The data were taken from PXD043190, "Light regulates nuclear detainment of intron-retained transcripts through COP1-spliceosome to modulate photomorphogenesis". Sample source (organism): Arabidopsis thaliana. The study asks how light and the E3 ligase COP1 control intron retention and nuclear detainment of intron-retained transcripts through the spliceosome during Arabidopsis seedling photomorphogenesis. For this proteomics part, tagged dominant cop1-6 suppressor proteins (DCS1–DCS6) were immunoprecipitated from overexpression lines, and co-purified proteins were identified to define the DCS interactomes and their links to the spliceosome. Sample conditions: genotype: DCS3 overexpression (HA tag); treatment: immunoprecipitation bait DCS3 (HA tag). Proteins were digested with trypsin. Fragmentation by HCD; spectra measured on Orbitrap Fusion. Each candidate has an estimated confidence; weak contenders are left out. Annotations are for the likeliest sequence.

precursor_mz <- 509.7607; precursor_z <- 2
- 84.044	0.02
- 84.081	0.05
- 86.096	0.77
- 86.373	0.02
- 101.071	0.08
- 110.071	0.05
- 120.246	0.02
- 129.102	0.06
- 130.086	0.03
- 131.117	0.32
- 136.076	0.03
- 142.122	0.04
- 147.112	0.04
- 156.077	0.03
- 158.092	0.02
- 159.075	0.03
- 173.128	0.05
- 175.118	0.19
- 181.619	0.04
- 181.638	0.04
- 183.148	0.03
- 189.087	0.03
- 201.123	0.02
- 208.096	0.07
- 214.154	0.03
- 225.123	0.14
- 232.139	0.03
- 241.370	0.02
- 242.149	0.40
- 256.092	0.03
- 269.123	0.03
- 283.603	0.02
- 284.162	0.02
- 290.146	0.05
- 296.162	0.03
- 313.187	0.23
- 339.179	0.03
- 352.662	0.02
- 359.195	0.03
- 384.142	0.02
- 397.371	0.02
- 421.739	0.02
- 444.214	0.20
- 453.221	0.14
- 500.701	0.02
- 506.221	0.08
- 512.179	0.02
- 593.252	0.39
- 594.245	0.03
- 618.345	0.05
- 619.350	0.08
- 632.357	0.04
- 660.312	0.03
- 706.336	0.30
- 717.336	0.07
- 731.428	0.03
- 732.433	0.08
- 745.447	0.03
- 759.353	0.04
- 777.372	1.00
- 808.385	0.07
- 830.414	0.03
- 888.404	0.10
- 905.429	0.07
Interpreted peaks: y1 = 175.118, y2 = 290.146, y4 = 506.221, y5 = 593.252, y6 = 706.336, y7 = 777.372, y8 = 905.429, y8(2+) = 453.221, b2 = 242.149, b3 = 313.187, y1-NH3 = 158.092, y8-NH3 = 888.404, y8-H2O(2+) = 444.214, b2-NH3 = 225.123, b3-NH3 = 296.162, a2 = 214.154, internal LS-CO = 173.128, internal LS = 201.123, Imm-E-H2O = 84.044, Imm-L/I = 86.096, Imm-Q = 101.071
Top hit: LQALSSEDR
Confidence: 0.99
Elemental formula: C41H71N13O17
Theoretical neutral mass: 1017.5091 Da
Explained intensity: 70%
Bond coverage: 7 of 8
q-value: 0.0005
Observed mass: 1017.507 Da